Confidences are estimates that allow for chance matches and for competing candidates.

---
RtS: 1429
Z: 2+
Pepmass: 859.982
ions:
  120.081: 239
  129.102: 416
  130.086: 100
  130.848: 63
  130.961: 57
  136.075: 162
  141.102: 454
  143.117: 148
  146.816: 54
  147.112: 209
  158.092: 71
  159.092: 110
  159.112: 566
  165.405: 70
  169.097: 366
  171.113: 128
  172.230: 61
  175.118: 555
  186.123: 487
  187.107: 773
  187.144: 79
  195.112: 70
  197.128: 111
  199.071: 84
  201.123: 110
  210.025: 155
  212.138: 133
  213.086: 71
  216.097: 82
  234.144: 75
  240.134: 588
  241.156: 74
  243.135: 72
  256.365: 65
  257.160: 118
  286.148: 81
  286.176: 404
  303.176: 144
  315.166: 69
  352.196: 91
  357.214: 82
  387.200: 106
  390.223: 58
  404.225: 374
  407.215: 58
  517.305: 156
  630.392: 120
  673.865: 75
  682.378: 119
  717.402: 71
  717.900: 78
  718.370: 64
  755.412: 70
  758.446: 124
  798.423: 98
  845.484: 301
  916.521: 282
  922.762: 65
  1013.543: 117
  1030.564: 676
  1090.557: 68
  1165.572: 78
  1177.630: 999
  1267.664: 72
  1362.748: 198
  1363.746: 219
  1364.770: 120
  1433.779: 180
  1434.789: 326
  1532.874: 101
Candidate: SVVAK(+57.02)FNASQLITQR
Match probability: 90%
Modifications: carbamidomethylation on K5
Chemical formula: C75H127N23O23
Bond coverage: 13 of 14
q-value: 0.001
Order taken from the database: S1-V2
What each peak is:
  175.118 y1
  303.176 y2
  404.225 y3
  517.305 y4
  630.392 y5
  758.446 y6
  845.484 y7
  916.521 y8
  1030.564 y9
  1177.630 y10
  1362.748 y11
  1433.779 y12
  717.402 y12++
  187.107 b2
  286.176 b3
  357.214 b4
  158.092 y1-NH3
  286.148 y2-NH3
  387.200 y3-NH3
  1013.543 y9-NH3
  169.097 b2-H2O
  159.112 a2
  143.117 int VA-CO
  171.113 int VA
  216.097 int SQ
  257.160 int AK(+57.02)
  120.081 imm. F
  717.900 y12++ 13C
  1363.746 y11 13C

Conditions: The sample was taken from Homo sapiens. The proteins had been digested by trypsin. Fragmentation by HCD; spectra measured on Q Exactive.